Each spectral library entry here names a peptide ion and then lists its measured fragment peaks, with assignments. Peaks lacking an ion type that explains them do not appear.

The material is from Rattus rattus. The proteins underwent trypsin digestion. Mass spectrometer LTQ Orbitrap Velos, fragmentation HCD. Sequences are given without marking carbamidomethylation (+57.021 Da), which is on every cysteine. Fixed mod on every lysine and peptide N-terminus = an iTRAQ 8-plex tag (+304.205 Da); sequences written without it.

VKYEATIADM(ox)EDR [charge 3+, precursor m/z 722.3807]
<peaks>
112.086 | 6 "imm. R-NH3"
136.075 | 20 "imm. Y"
158.092 | 15 "y1-NH3"
175.118 | 100 "y1"
273.118 | 15 "y2-NH3"
290.145 | 47 "y2"
305.209 | 29 "cleaved tag"
376.280 | 18 "a1"
401.176 | 9 "y3-H2O"
404.276 | 64 "b1"
418.790 | 26 "b2++"
419.187 | 9 "y3"
500.320 | 13 "b3++"
502.224 | 81 "y4-CH4SO"
564.841 | 27 "b4++"
566.221 | 7 "y4"
600.360 | 15 "b5++"
617.250 | 11 "y5-CH4SO"
641.879 | 18 "b6-H2O++"
650.884 | 11 "b6++"
688.287 | 26 "y6-CH4SO"
801.372 | 11 "y7-CH4SO"
902.418 | 14 "y8-CH4SO"
973.453 | 20 "y9-CH4SO"
1102.494 | 10 "y10-CH4SO"
1265.558 | 10 "y11-CH4SO"
</peaks>
Confidence in the match: 99%

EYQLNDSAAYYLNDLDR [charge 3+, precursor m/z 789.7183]
<peaks>
101.071 | 4 "imm. Q"
136.076 | 100 "imm. Y"
158.093 | 4 "y1-NH3"
175.119 | 45 "y1"
185.056 | 4 "internal-DS-H2O"
203.067 | 4 "internal-DS"
207.113 | 8 "internal-AY-CO"
228.135 | 9 "internal-LN"
230.078 | 12 "internal-ND"
235.108 | 4 "internal-AY"
249.160 | 8 "internal-YL-CO"
273.120 | 4 "y2-NH3"
277.155 | 4 "internal-YL"
290.146 | 7 "y2"
292.130 | 9 "internal-YQ"
299.099 | 13 "internal-NDS-H2O"
299.140 | 12 "internal-YY-CO"
305.211 | 5 "cleaved tag"
317.110 | 4 "internal-NDS"
327.134 | 6 "internal-YY"
343.162 | 15 "internal-LND"
403.230 | 30 "y3"
434.253 | 65 "b1"
518.258 | 9 "y4"
597.317 | 36 "b2"
615.276 | 7 "y5-NH3"
632.300 | 35 "y5"
697.380 | 7 "a3"
725.376 | 81 "b3"
745.386 | 44 "y6"
810.468 | 5 "a4"
838.460 | 32 "b4"
908.449 | 44 "y7"
952.503 | 9 "b5"
1067.531 | 8 "b6"
1071.513 | 23 "y8"
1136.554 | 6 "b7-H2O"
1142.551 | 12 "y9"
1296.638 | 4 "b9"
</peaks>
Confidence in the match: 99%

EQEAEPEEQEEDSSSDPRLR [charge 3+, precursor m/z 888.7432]
<peaks>
175.119 | 6 "y1"
227.103 | 2 "internal-EP"
254.162 | 2 "internal-PR"
262.669 | 5 "y4-NH3++"
271.182 | 100 "y4++"
288.205 | 2 "y2"
305.210 | 1 "cleaved tag"
356.144 | 2 "internal-EPE"
427.276 | 2 "y3-NH3"
434.253 | 7 "b1"
459.243 | 7 "y8++"
484.205 | 2 "internal-PEEQ"
524.330 | 7 "y4-NH3"
541.357 | 24 "y4"
562.313 | 3 "b2"
613.251 | 1 "internal-PEEQE"
691.353 | 4 "b3"
762.390 | 5 "b4"
863.429 | 2 "a5"
883.066 | 1 "p-NH3+++"
891.434 | 14 "b5"
917.479 | 2 "y8"
1117.523 | 2 "b7"
</peaks>
Confidence in the match: 99%